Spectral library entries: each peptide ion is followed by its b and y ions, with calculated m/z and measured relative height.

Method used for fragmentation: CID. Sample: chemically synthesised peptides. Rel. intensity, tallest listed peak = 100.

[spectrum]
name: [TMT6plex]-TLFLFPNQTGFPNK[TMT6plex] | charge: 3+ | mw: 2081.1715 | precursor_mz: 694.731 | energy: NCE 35
peak_mz   Height %  assignment
-----------------------------
294.189   21        y3 2+
367.724   4         y4 2+
376.276   14        y1
444.302   2         b2
446.758   2         y6 2+
490.319   6         y2
510.787   4         y7 2+
567.809   2         y8 2+
587.371   100       y3
591.370   5         b3
616.335   49        y9 2+
704.454   12        b4
734.440   14        y4
746.411   2         y11 2+
791.461   15        y5
851.523   53        b5
876.488   1         y13 2+
892.509   5         y6
1062.619  2         b7
1190.677  2         b8
1231.663  1         y9
1348.746  3         b10
1495.815  5         b11

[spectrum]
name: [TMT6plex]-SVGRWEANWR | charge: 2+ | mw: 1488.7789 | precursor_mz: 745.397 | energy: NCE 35
peak_mz   Height %  assignment
-----------------------------
317.202   5         b1
361.198   9         y2
416.271   5         b2
473.292   12        b3
475.241   5         y3
537.765   5         y8 2+
546.278   100       y4
565.301   12        b8 2+
587.299   26        y9 2+
629.393   23        b4
658.341   42        b9 2+
675.321   7         y5
815.473   5         b5
861.400   21        y6
944.515   72        b6
1015.552  5         b7
1074.523  2         y8
1129.595  12        b8
1315.674  28        b9

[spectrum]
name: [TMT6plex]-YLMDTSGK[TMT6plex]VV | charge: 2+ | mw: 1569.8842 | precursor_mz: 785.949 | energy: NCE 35
peak_mz   Height %  assignment
-----------------------------
393.234   30        b1
506.318   27        b2
574.413   4         y3
631.434   13        y4
637.358   17        b3
677.876   61        b8 2+
718.466   17        y5
727.410   93        b9 2+
752.385   100       b4
819.514   86        y6
853.433   8         b5
934.541   26        y7
940.465   7         b6
997.486   3         b7
1065.581  32        y8
1178.665  29        y9

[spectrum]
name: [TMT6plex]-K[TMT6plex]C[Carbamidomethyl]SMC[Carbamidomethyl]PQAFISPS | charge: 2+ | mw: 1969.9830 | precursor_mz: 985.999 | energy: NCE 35
peak_mz   Height %  assignment
-----------------------------
587.428   2         b1
675.840   21        b7 2+
711.359   36        b8 2+
784.893   64        b9 2+
834.491   1         b3
841.435   55        b10 2+
846.436   3         y8
884.951   100       b11 2+
933.477   7         b12 2+
965.531   3         b4
1125.562  10        b5
1350.673  4         b7
1421.710  5         b8
1568.779  2         b9
1681.863  3         b10
1768.895  2         b11

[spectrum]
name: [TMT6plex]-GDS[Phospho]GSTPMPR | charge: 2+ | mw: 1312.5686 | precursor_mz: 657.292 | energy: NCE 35
peak_mz   Height %  assignment
-----------------------------
272.172   18        y2
287.192   4         b1
301.160   2         y5 2+
344.676   4         y6 2+
373.187   3         y7 2+
402.219   29        b2
403.212   12        y3
456.686   5         y8 2+
500.265   54        y4
514.199   5         y9 2+
569.217   10        b3
601.313   33        y5
626.238   100       b4
688.345   8         y6
713.270   5         b5
745.366   42        y7
814.318   14        b6
911.371   2         b7
912.365   15        y8
1027.391  1         y9
1042.411  31        b8
1139.464  7         b9

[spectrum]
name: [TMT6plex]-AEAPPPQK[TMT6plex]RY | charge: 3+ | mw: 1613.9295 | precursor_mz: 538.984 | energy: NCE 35
peak_mz   Height %  assignment
-----------------------------
182.081   2         y1
301.207   10        b1
338.182   2         y2
348.224   5         y3 2+
430.250   43        b2
501.287   100       b3
509.306   18        y6 2+
557.832   38        y7 2+
593.351   40        y8 2+
598.340   10        b4
639.385   15        b8 2+
657.872   12        y9 2+
695.393   2         b5
717.435   2         b9 2+
920.504   10        b7
1017.604  5         y6
1114.657  5         y7

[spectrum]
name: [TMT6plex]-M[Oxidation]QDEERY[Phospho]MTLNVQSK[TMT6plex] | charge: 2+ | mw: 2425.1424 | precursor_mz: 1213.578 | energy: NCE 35
peak_mz   Height %  assignment
-----------------------------
376.276   7         y1
463.308   10        y2
505.264   1         b2
591.366   12        y3
620.291   23        b3
639.257   2         b7 2+
690.435   6         y4
696.843   1         y9 2+
749.334   6         b4
755.301   7         b9 2+
804.478   23        y5
878.376   5         b5
903.937   6         y12 2+
917.562   13        y6
918.399   6         b12 2+
961.450   3         y13 2+
982.428   2         b13 2+
1018.609  9         y7
1025.944  47        b14 2+
1034.477  3         b6
1149.650  100       y8
1392.680  2         y9
1408.548  5         b8
1509.595  1         b9
1548.781  7         y10
1622.679  11        b10
1677.823  3         y11
1736.722  3         b11
1806.866  8         y12
1835.791  7         b12
1921.893  2         y13
1963.849  4         b13

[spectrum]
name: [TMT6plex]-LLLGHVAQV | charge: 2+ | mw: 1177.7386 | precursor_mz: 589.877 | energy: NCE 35
peak_mz   Height %  assignment
-----------------------------
246.145   3         y2
317.182   3         y3
382.255   38        b5 2+
416.250   2         y4
431.789   35        b6 2+
456.338   2         b2
467.308   40        b7 2+
531.337   100       b8 2+
553.309   1         y5
569.422   4         b3
610.331   1         y6
626.444   9         b4
723.415   1         y7
763.503   15        b5
862.571   17        b6
933.608   15        b7